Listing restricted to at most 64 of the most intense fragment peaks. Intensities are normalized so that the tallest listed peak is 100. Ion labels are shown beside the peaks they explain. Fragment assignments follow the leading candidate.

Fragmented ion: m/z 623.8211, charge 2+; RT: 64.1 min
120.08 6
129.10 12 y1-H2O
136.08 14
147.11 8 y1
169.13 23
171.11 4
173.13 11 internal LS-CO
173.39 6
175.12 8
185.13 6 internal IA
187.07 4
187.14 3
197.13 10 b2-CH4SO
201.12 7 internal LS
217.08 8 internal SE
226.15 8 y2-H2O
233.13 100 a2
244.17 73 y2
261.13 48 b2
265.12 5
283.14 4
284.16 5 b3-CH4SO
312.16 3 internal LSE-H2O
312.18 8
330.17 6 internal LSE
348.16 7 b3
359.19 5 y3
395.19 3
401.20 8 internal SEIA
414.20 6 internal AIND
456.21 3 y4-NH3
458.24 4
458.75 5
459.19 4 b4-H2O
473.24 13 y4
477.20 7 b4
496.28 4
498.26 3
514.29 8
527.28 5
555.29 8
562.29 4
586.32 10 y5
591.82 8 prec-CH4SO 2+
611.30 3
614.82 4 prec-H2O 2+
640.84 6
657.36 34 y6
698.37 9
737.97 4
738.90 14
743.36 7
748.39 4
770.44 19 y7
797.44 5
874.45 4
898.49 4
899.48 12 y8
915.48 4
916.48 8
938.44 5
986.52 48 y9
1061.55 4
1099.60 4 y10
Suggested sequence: M[Oxidation]LSEIAINDPK
Assignment confidence: high
PTMs: oxidation on M1
Chemical formula: C53H91N13O19S
Matched intensity: 70%
Cleavages seen: 10 of 10
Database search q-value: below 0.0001
Order taken from the database: none

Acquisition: Sample details: organism: human gut microbiota; material: fecal microbes (stool). Proteins were proteolysed with trypsin. Mass spectrometer Orbitrap Fusion, fragmentation HCD.